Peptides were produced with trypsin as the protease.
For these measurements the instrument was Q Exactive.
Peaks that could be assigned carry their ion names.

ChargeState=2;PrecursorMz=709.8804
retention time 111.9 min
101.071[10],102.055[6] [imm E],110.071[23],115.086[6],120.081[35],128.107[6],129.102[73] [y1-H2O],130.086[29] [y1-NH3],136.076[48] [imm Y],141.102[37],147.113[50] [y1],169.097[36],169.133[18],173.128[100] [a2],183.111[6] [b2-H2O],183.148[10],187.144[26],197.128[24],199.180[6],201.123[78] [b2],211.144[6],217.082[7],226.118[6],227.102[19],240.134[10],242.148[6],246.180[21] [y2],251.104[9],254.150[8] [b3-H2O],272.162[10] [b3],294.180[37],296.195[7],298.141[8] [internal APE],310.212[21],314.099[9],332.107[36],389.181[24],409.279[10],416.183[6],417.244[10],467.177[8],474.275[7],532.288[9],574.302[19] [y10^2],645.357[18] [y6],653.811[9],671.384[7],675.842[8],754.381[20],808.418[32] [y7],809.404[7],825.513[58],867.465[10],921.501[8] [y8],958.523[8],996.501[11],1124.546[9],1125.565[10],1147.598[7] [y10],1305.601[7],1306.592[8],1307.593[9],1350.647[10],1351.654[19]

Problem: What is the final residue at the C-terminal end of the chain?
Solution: The residue is lysine (K).

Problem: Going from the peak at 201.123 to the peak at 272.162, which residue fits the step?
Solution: The spacing of 71.039 matches alanine (A), whose residue mass is 71.037.

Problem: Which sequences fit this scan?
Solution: SIAPEIYGNLDVK (high, 99%)

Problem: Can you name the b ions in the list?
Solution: b2 and b3.